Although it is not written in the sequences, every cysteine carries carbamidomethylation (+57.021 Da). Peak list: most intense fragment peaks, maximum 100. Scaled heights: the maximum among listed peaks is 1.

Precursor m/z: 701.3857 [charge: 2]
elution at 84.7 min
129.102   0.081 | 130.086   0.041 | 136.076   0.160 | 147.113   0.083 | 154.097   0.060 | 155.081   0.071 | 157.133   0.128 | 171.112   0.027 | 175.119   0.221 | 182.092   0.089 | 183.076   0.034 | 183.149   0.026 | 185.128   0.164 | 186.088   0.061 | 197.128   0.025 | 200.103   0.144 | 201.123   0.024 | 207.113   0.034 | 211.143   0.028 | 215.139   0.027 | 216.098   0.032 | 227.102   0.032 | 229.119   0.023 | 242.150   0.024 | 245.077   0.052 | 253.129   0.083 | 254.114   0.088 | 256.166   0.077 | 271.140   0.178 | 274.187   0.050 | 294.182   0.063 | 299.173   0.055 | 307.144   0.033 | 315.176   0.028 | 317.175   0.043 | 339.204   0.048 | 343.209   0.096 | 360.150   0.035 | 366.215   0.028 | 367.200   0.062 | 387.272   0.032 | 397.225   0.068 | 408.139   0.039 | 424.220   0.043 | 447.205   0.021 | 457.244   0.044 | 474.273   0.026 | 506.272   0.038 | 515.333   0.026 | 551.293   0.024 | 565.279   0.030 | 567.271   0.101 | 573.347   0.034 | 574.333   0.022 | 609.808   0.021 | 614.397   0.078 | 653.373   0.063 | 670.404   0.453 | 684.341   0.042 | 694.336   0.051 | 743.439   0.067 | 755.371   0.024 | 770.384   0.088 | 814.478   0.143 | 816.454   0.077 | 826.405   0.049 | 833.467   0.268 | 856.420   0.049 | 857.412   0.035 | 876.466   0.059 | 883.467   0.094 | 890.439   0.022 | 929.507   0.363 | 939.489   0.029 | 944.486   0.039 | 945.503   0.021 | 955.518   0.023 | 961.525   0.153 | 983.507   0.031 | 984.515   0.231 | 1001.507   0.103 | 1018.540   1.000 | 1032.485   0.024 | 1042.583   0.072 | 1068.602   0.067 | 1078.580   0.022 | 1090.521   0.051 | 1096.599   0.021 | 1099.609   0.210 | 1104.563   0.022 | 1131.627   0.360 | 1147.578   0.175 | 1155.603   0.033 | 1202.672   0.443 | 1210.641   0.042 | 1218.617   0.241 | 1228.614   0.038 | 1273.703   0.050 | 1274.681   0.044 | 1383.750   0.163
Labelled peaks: 175.119 -> y1 +R, 274.187 -> y2 +V, 387.272 -> y3 +I, 573.347 -> y4 +W, 670.404 -> y5 +P, 833.467 -> y6 +Y, 961.525 -> y7 +Q, 1018.540 -> y8 +G, 1131.627 -> y9 +L, 1202.672 -> y10 +A, 1273.703 -> y11 +A, 200.103 -> b2 +QA, 271.140 -> b3 +A, 653.373 -> y5-NH3, 182.092 -> b2-H2O, 183.076 -> b2-NH3, 253.129 -> b3-H2O, 254.114 -> b3-NH3, 366.215 -> b4-H2O, 367.200 -> b4-NH3, 424.220 -> b5-NH3, 551.293 -> b6-H2O, 157.133 -> internal AL-CO, 171.112 -> internal LG, 185.128 -> internal AL, 186.088 -> internal GQ, 242.150 -> internal ALG, 256.166 -> internal AAL, 299.173 -> internal LGQ, 397.225 -> internal PWI, 447.205 -> internal YPW, 136.076 -> Y immonium
Peptide call: QAALGQYPWIVR
Confidence in the match: near certain
PTMs: none | Calculated mass: 1400.7565 Da | Precursor mass error: +0.3 ppm | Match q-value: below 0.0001 | Precursor neutral mass: 1400.757 Da

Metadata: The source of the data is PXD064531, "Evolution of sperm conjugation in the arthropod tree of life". Digestion was done with trypsin. Acquisition was done on Orbitrap Fusion Lumos.